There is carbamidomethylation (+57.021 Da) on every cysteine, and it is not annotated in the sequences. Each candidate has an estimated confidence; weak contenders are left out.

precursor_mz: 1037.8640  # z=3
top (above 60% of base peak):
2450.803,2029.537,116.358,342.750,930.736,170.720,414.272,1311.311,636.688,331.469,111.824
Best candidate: HAAIDGAYFGTSFHNIFFQVYPTLVPAK
How sure: 60%
Ion assignments:
y4: 414.272

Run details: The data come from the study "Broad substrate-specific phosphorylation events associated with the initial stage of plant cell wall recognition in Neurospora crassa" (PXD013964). Sample: Neurospora crassa. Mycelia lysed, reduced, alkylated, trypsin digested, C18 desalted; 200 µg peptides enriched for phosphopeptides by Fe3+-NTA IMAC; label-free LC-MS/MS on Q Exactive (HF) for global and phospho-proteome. The sample: strain: FGSC 2489; genotype: wild type; medium: Vogel's salts, pre-grown on 2% sucrose; treatment: glucomannodextrins; dose: 2 mM; time: 2 minute. The digesting enzyme was trypsin.